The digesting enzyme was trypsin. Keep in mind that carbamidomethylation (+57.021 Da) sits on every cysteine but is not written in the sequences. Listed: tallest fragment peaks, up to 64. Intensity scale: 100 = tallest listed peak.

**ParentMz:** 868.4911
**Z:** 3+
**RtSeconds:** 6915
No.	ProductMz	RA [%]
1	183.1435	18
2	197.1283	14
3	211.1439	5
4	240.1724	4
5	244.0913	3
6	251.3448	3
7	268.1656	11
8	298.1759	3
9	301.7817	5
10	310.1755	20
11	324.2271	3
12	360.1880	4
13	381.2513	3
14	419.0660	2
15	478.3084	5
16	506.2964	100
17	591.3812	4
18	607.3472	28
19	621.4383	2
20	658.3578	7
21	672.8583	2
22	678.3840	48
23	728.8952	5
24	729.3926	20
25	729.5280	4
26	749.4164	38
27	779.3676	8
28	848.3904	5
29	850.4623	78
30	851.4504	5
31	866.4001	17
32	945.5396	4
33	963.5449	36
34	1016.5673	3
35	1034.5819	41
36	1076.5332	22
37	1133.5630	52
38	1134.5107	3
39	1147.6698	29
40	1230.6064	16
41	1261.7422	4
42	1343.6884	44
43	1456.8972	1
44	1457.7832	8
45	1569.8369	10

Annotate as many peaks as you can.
[(506.2964, "y4"), (850.4623, "y8"), (1133.5630, "b10"), (678.3840, "y6"), (1343.6884, "b12"), (1034.5819, "y10"), (749.4164, "y7"), (963.5449, "y9"), (1147.6698, "y11"), (607.3472, "y5"), (1076.5332, "b9"), (310.1755, "y2"), (866.4001, "b7"), (1230.6064, "b11"), (197.1283, "int(PV)"), (268.1656, "int(PLG)"), (779.3676, "b6"), (848.3904, "b7-H2O"), (211.1439, "int(PL)"), (728.8952, "b13++"), (591.3812, "int(PLGPIL)"), (945.5396, "y9-H2O"), (360.1880, "int(PVY)"), (1016.5673, "y10-H2O"), (244.0913, "int(DQ)"), (324.2271, "int(PIL)"), (298.1759, "int(LSP)")]

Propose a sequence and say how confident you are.
#1 KMYDQLSPLGPILLALTAATPVYK - very high

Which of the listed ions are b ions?
b6, b7, b9, b10, b11, b12 and b13.

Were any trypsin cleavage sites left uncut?
1, C-terminal to K1.